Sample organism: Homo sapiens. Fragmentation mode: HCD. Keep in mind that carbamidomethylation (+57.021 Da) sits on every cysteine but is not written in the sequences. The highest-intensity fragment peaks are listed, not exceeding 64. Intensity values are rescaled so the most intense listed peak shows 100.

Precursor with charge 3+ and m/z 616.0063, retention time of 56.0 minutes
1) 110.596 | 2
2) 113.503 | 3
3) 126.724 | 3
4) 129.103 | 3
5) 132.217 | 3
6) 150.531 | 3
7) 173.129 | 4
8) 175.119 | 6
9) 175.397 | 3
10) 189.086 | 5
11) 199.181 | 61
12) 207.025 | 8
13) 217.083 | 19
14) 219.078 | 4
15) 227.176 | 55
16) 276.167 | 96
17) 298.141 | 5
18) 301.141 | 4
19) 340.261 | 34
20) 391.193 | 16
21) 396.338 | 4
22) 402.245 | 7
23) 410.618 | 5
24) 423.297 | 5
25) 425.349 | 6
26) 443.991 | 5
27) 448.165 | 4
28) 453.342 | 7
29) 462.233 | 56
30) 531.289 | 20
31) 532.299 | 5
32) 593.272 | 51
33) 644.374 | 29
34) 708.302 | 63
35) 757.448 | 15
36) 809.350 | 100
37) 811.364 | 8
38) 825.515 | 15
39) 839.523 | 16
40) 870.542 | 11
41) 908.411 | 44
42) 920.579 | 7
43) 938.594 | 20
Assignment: ILLILTDGVVTDMADTR, probability 0.99
Modified residues: none
Chemical formula: C80H140N20O27S
Calculated mass: 1844.9918 Da
Precursor error: +2.9 ppm
Share of listed intensity explained: 79%
Backbone bonds with an ion: 12 of 16
Residues the ladder does not order: L5-G8
Peak labels: 175.12 [y1], 276.17 [y2], 391.19 [y3], 462.23 [y4], 593.27 [y5], 708.30 [y6], 809.35 [y7], 908.41 [y8], 227.18 [b2], 340.26 [b3], 453.34 [b4], 839.52 [b8], 938.59 [b9], 920.58 [b9-18], 199.18 [a2], 425.35 [a4], 189.09 [internal TD-28], 217.08 [internal TD]